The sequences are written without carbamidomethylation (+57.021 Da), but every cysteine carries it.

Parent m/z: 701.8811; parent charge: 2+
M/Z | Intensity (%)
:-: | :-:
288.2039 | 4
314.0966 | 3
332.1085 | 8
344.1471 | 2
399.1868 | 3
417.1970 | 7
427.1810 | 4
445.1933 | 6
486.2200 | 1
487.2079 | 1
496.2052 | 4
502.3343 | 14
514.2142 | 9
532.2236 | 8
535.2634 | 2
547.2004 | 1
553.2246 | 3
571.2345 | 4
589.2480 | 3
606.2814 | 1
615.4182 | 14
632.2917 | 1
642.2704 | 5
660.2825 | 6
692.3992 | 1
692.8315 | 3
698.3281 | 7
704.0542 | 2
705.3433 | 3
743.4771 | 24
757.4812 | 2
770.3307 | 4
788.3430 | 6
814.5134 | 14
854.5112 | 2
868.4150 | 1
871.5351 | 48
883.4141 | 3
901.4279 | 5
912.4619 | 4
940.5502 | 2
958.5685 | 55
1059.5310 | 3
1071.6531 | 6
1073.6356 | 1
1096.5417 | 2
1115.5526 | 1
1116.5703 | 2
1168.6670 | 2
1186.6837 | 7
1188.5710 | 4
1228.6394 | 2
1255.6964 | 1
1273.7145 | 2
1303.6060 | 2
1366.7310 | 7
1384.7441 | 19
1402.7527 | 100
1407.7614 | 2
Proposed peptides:
1. ESDLSGAQIK[hydroxyisobutyryl]LR (90%)
Precursor mass error: +0.9 ppm
Bond coverage: 11 of 11
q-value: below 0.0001
Neutral mass: 1401.748 Da
Order not fixed by the main ion series: none
Peaks accounted for: 288.20 y2, 314.10 b3-18, 332.11 b3, 417.20 a4, 427.18 b4-18, 445.19 b4, 502.33 y3, 514.21 b5-18, 532.22 b5, 571.23 b6-18, 589.25 b6, 615.42 y4, 632.29 a7, 642.27 b7-18, 660.28 b7, 743.48 y5, 770.33 b8-18, 788.34 b8, 814.51 y6, 854.51 y7-17, 871.54 y7, 883.41 b9-18, 901.43 b9, 940.55 y8-18, 958.57 y8, 1071.65 y9, 1115.55 b10, 1168.67 y10-18, 1186.68 y10, 1228.64 b11, 1255.70 y11-18, 1273.71 y11, 1402.75 precursor

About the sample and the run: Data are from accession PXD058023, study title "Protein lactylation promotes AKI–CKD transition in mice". The specimen is from Mus musculus. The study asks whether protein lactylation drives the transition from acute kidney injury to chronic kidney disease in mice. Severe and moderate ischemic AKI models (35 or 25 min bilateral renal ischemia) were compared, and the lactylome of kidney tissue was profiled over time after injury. Recorded for this sample: material: kidney. Proteins were digested with trypsin. The instrument in this experiment was timsTOF Pro. Where isotope peaks gave a fragment's charge, it was converted to its singly charged m/z.